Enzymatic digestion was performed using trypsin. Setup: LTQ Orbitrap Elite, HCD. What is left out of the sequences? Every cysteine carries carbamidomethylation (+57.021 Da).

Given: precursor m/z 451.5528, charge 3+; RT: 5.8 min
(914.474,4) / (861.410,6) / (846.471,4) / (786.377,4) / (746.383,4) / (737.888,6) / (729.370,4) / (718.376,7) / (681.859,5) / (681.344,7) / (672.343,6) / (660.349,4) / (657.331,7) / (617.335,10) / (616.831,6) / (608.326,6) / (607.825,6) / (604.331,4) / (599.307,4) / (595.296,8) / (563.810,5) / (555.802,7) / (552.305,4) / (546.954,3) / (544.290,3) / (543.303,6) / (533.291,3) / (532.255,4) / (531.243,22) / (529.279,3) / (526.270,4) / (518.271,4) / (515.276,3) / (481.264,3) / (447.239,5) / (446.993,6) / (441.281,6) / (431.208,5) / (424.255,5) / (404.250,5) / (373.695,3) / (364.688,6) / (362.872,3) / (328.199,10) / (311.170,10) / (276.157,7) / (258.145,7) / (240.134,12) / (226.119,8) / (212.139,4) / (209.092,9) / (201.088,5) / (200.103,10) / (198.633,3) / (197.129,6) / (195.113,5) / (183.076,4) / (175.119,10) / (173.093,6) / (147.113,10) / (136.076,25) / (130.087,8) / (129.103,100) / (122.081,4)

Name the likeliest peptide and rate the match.
1. YKAEDEGQREK	very strong, 99%

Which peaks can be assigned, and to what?
129.10 y1-H2O, 130.09 y1-NH3, 136.08 imm. Y, 147.11 y1, 258.15 y2-H2O, 276.16 y2, 364.69 y6-H2O^2, 373.70 y6^2, 431.21 y7^2, 531.24 y9^2, 595.30 y10^2, 617.34 y5, 746.38 y6, 861.41 y7

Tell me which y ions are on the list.
y1, y2, y5, y6, y7, y9 and y10.

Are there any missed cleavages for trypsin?
2 (after K2 and R9).

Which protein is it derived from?
Heat shock 70 kDa protein 1-like (Hspa1l, P16627), residues 527 to 537; it is shared, with other genes numbering 3.

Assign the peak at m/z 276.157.
m/z 276.157: y2, the last 2 residues (EK), charge 1+.